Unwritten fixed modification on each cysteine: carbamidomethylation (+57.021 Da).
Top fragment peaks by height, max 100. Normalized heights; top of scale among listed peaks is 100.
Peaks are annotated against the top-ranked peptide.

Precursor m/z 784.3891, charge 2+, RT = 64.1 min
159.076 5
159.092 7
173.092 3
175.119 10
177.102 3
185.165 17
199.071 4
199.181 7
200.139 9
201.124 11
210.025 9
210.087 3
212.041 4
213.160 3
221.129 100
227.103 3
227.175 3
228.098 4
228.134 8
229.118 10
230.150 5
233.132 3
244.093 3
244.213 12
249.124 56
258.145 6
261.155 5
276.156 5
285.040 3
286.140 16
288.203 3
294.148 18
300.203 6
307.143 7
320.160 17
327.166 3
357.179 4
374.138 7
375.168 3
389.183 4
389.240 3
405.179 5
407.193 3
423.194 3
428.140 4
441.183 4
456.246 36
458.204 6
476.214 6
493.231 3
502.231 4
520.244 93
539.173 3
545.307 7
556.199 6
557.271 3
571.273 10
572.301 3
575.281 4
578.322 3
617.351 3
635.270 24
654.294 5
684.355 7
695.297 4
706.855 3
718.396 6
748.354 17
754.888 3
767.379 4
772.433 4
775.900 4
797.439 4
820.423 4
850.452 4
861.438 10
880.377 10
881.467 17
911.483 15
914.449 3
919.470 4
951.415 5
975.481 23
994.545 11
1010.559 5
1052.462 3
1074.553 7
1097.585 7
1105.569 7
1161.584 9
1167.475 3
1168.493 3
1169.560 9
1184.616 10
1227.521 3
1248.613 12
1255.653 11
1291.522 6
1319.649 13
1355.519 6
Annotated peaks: internal-AS 159.076, internal-LI-CO 199.181, internal-NL-CO 200.139, internal-ID-CO 201.124, a2+ 221.129, internal-PE 227.103, internal-LI 227.175, internal-NL 228.134, internal-ID 229.118, y2-CH4SO+ 230.150, b2+ 249.124, y2+ 294.148, b3+ 320.160, internal-PEM[Oxidation] 374.138, b4-H2O+ 389.183, y3-H2O+ 405.179, b4+ 407.193, y3+ 423.194, y4-CH4SO+ 456.246, b5-H2O+ 476.214, y4-H2O+ 502.231, y4+ 520.244, y5-CH4SO+ 571.273, b6-H2O+ 575.281, y5+ 635.270, y6-CH4SO+ 684.355, y6+ 748.354, y7-CH4SO+ 797.439, b8+ 820.423, y7+ 861.438, y8-CH4SO+ 911.483, y8+ 975.481, y9+ 1074.553, y10-CH4SO+ 1097.585, y10+ 1161.584, y11-CH4SO+ 1184.616, y11+ 1248.613, y12-CH4SO+ 1255.653, y12+ 1319.649
Interpretation: TFASSVNLIDPEM[Oxidation]K, probability 99%
Theoretical neutral mass: 1566.7600 Da
Error: +2.4 ppm
Backbone bonds with an ion: 11 of 13
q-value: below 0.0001
From protein: Serine-threonine kinase receptor-associated protein (EHI_118720, C4LYM0)
Residues: 127-140
Observed mass: 1566.764 Da
Looks chimeric with: ESDNQIYTDLIEK/2 at m/z 784.38, with y2+ 276.156, y3+ 389.240, y5+ 617.351, y6+ 718.396, y7+ 881.467, y8+ 994.545

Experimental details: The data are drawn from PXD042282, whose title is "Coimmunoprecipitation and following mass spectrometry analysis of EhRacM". The specimen is from Entamoeba histolytica HM-1:IMSS. Conditions of this sample: strain: HM-1:IMSS; material: trophozoites; genotype: HA-EhRacM overexpression; treatment: DSP crosslinking; medium: BIS medium; extract: anti-HA co-immunoprecipitation eluate. Cleavage enzyme: trypsin. MS/MS acquired on Orbitrap Fusion Lumos.